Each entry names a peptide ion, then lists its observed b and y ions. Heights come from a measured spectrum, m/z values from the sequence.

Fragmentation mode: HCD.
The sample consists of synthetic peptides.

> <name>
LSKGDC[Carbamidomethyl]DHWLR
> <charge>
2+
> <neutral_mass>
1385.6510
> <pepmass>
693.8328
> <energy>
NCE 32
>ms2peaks
175.119/0.29 = y1+
201.123/0.05 = b2+
288.203/0.14 = y2+
329.218/0.03 = b3+
386.240/0.04 = b4+
443.703/0.04 = y6++
474.282/0.18 = y3+
529.727/0.18 = y8++
593.775/0.87 = y9++
606.777/0.07 = b10++
611.341/0.52 = y4+
637.291/0.82 = y10++
726.368/0.08 = y5+
776.324/0.10 = b7+
886.399/0.29 = y6+
913.383/0.04 = b8+
1001.426/0.16 = y7+
1058.447/1.00 = y8+
1099.463/0.06 = b9+
1186.542/0.12 = y9+
1212.547/0.07 = b10+
1273.574/0.06 = y10+
$$$$

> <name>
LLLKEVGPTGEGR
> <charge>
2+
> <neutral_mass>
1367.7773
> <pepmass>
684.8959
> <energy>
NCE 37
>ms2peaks
175.119/0.11 = y1+
227.175/0.68 = b2+
232.140/0.23 = y2+
308.656/0.02 = y6++
340.259/0.06 = b3+
361.183/0.02 = y3+
418.204/0.05 = y4+
468.354/0.02 = b4+
515.270/0.22 = y10++
519.252/0.02 = y5+
571.812/0.06 = y11++
597.397/0.16 = b5+
616.305/0.30 = y6+
628.354/0.02 = y12++
673.326/1.00 = y7+
696.465/0.05 = b6+
753.487/0.02 = b7+
772.395/0.90 = y8+
901.437/0.99 = y9+
1029.532/0.45 = y10+
1142.616/0.24 = y11+
1255.700/0.01 = y12+
$$$$

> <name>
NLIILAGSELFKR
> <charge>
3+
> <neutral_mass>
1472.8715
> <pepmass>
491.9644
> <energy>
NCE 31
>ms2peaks
175.119/0.15 = y1+
228.134/0.70 = b2+
282.187/0.09 = y4++
303.214/0.04 = y2+
341.218/0.39 = b3+
346.708/0.02 = y5++
390.224/0.04 = y6++
418.735/0.29 = y7++
450.282/0.11 = y3+
454.253/0.66 = y8++
510.795/0.91 = y9++
563.366/0.14 = y4+
567.338/0.69 = y10++
623.880/0.47 = y11++
692.409/0.09 = y5+
779.441/0.13 = y6+
836.462/0.61 = y7+
907.500/1.00 = y8+
1020.584/0.61 = y9+
$$$$

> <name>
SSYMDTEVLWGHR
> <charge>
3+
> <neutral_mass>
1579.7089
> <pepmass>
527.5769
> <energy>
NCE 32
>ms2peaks
156.593/0.01 = y2++
175.071/0.25 = b2+
175.119/0.16 = y1+
185.103/0.01 = y3++
278.143/0.07 = y4++
312.178/0.07 = y2+
334.685/0.05 = y5++
338.135/0.08 = b3+
369.199/0.62 = y3+
384.219/0.04 = y6++
448.741/0.03 = y7++
469.175/0.01 = b4+
499.264/0.13 = y8++
555.279/1.00 = y4+
556.778/0.27 = y9++
584.202/0.02 = b5+
622.298/0.32 = y10++
668.363/0.72 = y5+
685.250/0.02 = b6+
703.830/0.18 = y11++
747.346/0.04 = y12++
767.431/0.38 = y6+
814.292/0.03 = b7+
896.474/0.19 = y7+
913.361/0.02 = b8+
997.521/0.19 = y8+
1112.548/0.35 = y9+
1243.589/0.07 = y10+
$$$$

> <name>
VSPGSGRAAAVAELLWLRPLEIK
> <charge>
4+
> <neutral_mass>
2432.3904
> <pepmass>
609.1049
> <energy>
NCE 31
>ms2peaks
147.113/0.14 = y1+
187.108/0.26 = b2+
260.197/0.28 = y2+
527.824/0.03 = y8++
599.376/0.03 = y5+
640.908/0.07 = y10++
669.402/0.02 = y18+++
698.413/0.09 = y19+++
705.429/0.06 = y11++
717.420/0.34 = y20+++
740.948/0.08 = y12++
749.771/1.00 = y21+++
755.477/0.03 = y6+
778.781/0.22 = y22+++
790.482/0.02 = y13++
868.561/0.02 = y7+
1054.641/0.05 = y8+
$$$$

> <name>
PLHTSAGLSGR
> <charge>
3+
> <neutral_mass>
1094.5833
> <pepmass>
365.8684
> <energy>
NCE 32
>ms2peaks
160.090/0.03 = y3++
174.605/0.04 = b3++
175.119/0.21 = y1+
216.632/0.05 = y4++
225.129/0.05 = b4++
232.140/0.13 = y2+
268.645/0.06 = b5++
319.172/1.00 = y3+
348.203/0.16 = b3+
432.257/0.21 = y4+
443.230/0.02 = y9++
449.251/0.03 = b4+
489.278/0.50 = y5+
536.283/0.02 = b5+
560.315/0.18 = y6+
647.347/0.09 = y7+
664.341/0.11 = b7+
748.395/0.06 = y8+
$$$$

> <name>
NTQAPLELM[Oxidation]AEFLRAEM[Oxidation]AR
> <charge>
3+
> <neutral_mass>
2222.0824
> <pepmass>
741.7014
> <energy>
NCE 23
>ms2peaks
175.119/0.01 = y1+
216.098/0.08 = b2+
344.156/0.11 = b3+
393.191/0.01 = y3+
415.194/0.23 = b4+
505.266/0.01 = y8++
512.246/0.01 = b5+
569.787/0.01 = y9++
605.306/0.01 = y10++
625.330/0.01 = b6+
678.824/0.02 = y11++
735.366/0.06 = y12++
754.373/0.01 = b7+
799.887/0.04 = y13++
856.429/0.03 = y14++
867.457/0.01 = b8+
904.955/1.00 = y15++
940.474/0.38 = y16++
1004.503/0.18 = y17++
1055.027/0.01 = y18++
$$$$

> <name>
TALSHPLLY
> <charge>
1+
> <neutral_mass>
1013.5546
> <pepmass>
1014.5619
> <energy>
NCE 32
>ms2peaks
173.092/0.13 = b2+
182.081/0.03 = y1+
286.176/0.11 = b3+
295.165/0.32 = y2+
373.208/0.14 = b4+
408.249/0.03 = y3+
505.302/0.50 = y4+
510.267/1.00 = b5+
607.320/0.26 = b6+
642.361/0.15 = y5+
720.404/0.56 = b7+
729.393/0.06 = y6+
833.488/0.35 = b8+
842.477/0.04 = y7+
$$$$

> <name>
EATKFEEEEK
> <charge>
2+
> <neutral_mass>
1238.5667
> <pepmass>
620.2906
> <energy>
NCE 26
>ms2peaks
147.113/0.34 = y1+
201.087/0.15 = b2+
276.155/0.51 = y2+
302.135/0.10 = b3+
405.198/0.17 = y3+
430.230/0.05 = b4+
469.727/0.19 = y7++
520.251/0.59 = y8++
534.241/0.19 = y4+
555.769/0.40 = y9++
577.298/0.07 = b5+
663.283/0.32 = y5+
706.341/0.10 = b6+
810.352/1.00 = y6+
835.383/0.08 = b7+
938.447/0.24 = y7+
964.426/0.23 = b8+
1039.494/0.18 = y8+
1093.468/0.15 = b9+
$$$$

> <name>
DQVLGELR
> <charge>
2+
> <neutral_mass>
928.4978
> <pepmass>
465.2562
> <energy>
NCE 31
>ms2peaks
175.119/0.13 = y1+
244.093/1.00 = b2+
288.203/0.14 = y2+
294.179/0.02 = y5++
343.161/0.18 = b3+
417.246/0.04 = y3+
474.267/0.67 = y4+
587.351/1.00 = y5+
686.420/0.78 = y6+
$$$$

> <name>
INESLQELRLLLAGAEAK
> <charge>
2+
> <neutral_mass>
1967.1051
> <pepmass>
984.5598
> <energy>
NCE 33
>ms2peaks
147.113/0.54 = y1+
218.150/1.00 = y2+
228.134/0.49 = b2+
347.193/0.28 = y3+
357.177/0.25 = b3+
418.230/0.22 = y4+
444.209/0.17 = b4+
475.251/0.57 = y5+
542.293/0.15 = b9++
546.288/0.60 = y6+
557.293/0.10 = b5+
598.835/0.23 = b10++
655.377/0.13 = b11++
659.372/0.39 = y7+
685.352/0.04 = b6+
706.417/0.06 = y13++
711.919/0.03 = b12++
762.959/0.06 = y14++
772.456/0.08 = y8+
775.949/0.07 = b14++
806.475/0.22 = y15++
814.394/0.08 = b7+
870.996/0.14 = y16++
885.540/0.09 = y9+
927.478/0.07 = b8+
928.018/0.19 = y17++
1041.641/0.15 = y10+
1083.579/0.21 = b9+
1154.726/0.20 = y11+
1196.663/0.21 = b10+
1283.768/0.23 = y12+
1309.747/0.39 = b11+
1411.827/0.22 = y13+
1422.832/0.34 = b12+
1493.869/0.29 = b13+
1524.911/0.11 = y14+
1550.890/0.12 = b14+
1611.943/0.06 = y15+
1621.927/0.21 = b15+
1740.985/0.07 = y16+
1750.970/0.40 = b16+
1822.007/0.11 = b17+
$$$$